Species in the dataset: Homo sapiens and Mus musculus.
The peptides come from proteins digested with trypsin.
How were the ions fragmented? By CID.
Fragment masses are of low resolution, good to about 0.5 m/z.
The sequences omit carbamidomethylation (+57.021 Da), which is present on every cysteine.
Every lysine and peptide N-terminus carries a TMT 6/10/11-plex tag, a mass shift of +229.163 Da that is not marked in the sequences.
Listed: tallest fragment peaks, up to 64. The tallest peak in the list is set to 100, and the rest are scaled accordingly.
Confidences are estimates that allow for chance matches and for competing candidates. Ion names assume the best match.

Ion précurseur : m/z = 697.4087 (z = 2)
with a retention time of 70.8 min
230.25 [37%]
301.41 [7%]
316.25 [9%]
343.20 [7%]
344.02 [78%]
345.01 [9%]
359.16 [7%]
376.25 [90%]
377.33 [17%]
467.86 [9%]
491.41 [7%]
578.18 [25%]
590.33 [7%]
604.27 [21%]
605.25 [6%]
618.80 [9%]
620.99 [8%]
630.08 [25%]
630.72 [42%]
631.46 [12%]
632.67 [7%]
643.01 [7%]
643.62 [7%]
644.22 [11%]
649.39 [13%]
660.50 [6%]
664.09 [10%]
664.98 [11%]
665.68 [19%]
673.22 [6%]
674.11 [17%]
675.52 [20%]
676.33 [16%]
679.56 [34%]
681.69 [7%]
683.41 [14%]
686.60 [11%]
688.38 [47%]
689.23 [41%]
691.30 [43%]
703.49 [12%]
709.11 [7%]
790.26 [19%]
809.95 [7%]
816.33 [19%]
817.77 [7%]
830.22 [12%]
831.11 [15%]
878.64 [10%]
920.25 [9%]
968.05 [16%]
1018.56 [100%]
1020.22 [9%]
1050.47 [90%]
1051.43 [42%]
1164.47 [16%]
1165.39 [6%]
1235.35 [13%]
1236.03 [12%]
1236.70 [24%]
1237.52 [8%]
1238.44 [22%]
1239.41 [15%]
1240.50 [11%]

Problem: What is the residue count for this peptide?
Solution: Residues: 8.

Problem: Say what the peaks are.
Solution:
b7: 1018.56
y1: 376.25
y7: 1050.47
b1: 344.02
prec-H2O++: 688.38
y4: 691.30
y7 isotope: 1051.43
y3: 578.18
b3: 604.27
b5: 816.33
y5: 790.26
y1 isotope: 377.33
a1: 316.25
y1-NH3: 359.16
y2: 491.41
y4-H2O: 673.22
b3 isotope: 605.25

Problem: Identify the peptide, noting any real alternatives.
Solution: NPYVLSDK (confidence 99%)

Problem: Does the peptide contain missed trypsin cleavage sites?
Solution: No missed cleavages.

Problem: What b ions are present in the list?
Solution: b1, b3, b5 and b7.